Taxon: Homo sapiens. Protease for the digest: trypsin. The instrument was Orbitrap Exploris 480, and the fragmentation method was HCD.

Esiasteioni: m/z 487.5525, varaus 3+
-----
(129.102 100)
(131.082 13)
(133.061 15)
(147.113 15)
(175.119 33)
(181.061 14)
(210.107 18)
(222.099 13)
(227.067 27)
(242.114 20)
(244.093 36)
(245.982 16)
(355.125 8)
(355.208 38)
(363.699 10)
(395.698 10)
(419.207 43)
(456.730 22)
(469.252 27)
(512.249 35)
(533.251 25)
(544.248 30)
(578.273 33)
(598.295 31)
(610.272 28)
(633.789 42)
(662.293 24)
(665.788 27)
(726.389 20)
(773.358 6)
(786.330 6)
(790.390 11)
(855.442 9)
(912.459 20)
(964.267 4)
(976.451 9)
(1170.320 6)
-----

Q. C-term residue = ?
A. Arginine, symbol R.

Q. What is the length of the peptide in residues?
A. Number of residues: 12.

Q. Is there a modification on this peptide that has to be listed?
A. Yes, list acetylation on the N-terminus and oxidation on M11.

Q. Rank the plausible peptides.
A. [+42.0106]-AQDQGEKENPM[+15.9949]R
Reliability: confident, 99%

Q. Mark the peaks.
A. 175.119 is y1, 210.107 is y3(2+), 242.114 is b2, 355.208 is y3-CH4SO, 363.699 is y6-CH4SO(2+), 395.698 is y6(2+), 419.207 is y3, 469.252 is y4-CH4SO, 533.251 is y4, 544.248 is y9-NH3(2+), 578.273 is y10-CH4SO(2+), 598.295 is y5-CH4SO, 610.272 is y10(2+), 662.293 is y5, 665.788 is y11-NH3(2+), 726.389 is y6-CH4SO, 773.358 is y6-NH3, 790.390 is y6, 912.459 is y8-CH4SO, 976.451 is y8

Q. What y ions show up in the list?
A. y1, y3, y4, y5, y6, y8 and y10.

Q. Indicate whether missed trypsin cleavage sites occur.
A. 1; cleavage was missed after K7.

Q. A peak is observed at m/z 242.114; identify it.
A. For m/z 242.114, the assignment is b2: the first 2 residues (AQ), charge 1+.

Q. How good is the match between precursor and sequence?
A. The mass error is -0.3 ppm, as the calculated m/z is 487.5527.